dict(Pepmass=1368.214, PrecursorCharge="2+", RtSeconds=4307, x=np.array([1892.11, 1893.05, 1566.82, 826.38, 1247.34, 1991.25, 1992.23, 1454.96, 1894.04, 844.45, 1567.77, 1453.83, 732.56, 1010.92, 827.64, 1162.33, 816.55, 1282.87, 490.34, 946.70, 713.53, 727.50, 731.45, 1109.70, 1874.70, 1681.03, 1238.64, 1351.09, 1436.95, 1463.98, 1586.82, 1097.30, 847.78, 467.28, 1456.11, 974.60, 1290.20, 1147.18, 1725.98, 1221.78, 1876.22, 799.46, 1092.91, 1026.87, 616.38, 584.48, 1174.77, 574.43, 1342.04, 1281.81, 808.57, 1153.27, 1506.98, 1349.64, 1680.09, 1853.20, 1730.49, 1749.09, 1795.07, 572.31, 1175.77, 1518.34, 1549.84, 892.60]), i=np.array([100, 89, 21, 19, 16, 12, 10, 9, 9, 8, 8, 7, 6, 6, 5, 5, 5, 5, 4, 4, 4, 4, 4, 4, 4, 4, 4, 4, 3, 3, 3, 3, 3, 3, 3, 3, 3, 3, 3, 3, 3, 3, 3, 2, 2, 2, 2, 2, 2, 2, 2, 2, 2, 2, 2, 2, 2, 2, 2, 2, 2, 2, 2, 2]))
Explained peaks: 490.34 -> y4, 732.56 -> y6 +EI, 1109.70 -> y9 +VYD, 1238.64 -> y10 +E, 1453.83 -> y12 +NT, 1566.82 -> y13 +L, 1680.09 -> y14 +I, 1795.07 -> y15 +D, 1892.11 -> y16 +P, 946.70 -> y16^2, 1991.25 -> y17 +V, 1162.33 -> y21^2, 1247.34 -> y23^2 +GI, 844.45 -> b9, 1282.87 -> b13, 1725.98 -> b17, 1221.78 -> y10-NH3, 1436.95 -> y12-NH3, 1549.84 -> y13-NH3, 826.38 -> b9-H2O, 827.64 -> b9-NH3, 816.55 -> a9, 1567.77 -> y13 M+1, 1893.05 -> y16 M+1, 1992.23 -> y17 M+1
Peptide matches:
1) IQ[Deamidated]GIGAGFVPDILNTEVYDEIFPVK (high)
Mods: deamidation on Q2; Elemental formula: C128H195N27O39; Cleavages seen: 13 of 24; Protein: Cysteine synthase (cysK, P37887); Protein positions: 221-245; Organism: Bacillus subtilis; Measured neutral mass: 2734.413 Da

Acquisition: Sample organism: Bacillus subtilis subsp. subtilis str. 168. Proteolytic enzyme: trypsin. For these spectra the fragmentation method was CID. The fragment scans are low resolution (about ±0.5 m/z).